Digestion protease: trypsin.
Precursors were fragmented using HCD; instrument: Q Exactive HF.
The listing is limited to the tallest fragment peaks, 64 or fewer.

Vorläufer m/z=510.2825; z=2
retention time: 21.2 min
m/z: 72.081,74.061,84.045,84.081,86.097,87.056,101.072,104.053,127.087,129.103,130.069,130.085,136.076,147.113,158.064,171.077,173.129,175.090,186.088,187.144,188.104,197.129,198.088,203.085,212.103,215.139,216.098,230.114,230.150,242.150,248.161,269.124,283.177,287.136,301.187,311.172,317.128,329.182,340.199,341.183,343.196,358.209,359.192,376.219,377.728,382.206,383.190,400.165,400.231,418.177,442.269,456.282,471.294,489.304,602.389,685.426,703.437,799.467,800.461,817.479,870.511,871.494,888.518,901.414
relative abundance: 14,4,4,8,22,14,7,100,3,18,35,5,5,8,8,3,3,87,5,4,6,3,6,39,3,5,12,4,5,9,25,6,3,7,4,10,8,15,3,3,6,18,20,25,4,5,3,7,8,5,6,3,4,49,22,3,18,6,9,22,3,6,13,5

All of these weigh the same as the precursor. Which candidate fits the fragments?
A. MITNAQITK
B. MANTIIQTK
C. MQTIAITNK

B, that is, MANTIIQTK.

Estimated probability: 99%
Fragment ions:
  147.113 y1
  248.161 y2
  376.219 y3
  489.304 y4
  602.389 y5
  703.437 y6
  817.479 y7
  888.518 y8
  203.085 b2
  317.128 b3
  418.177 b4
  129.103 y1-H2O
  130.085 y1-NH3
  230.150 y2-H2O
  358.209 y3-H2O
  359.192 y3-NH3
  471.294 y4-H2O
  685.426 y6-H2O
  799.467 y7-H2O
  870.511 y8-H2O
  871.494 y8-NH3
  400.165 b4-H2O
  175.090 a2
  186.088 internal AN
  187.144 internal TI-CO
  188.104 internal NT-CO
  197.129 internal TI-H2O
  198.088 internal NT-H2O
  212.103 internal QT-H2O
  215.139 internal TI
  216.098 internal NT
  230.114 internal QT
  242.150 internal IQ
  269.124 internal ANT-H2O
  287.136 internal ANT
  311.172 internal NTI-H2O
  329.182 internal NTI
  343.196 internal IQT
  442.269 internal NTII
  456.282 internal TIIQ
  74.061 T immonium
  84.045 Q-NH3 immonium
  84.081 K-NH3 immonium
  86.097 L/I immonium
  87.056 N immonium
  101.072 Q immonium
  104.053 M immonium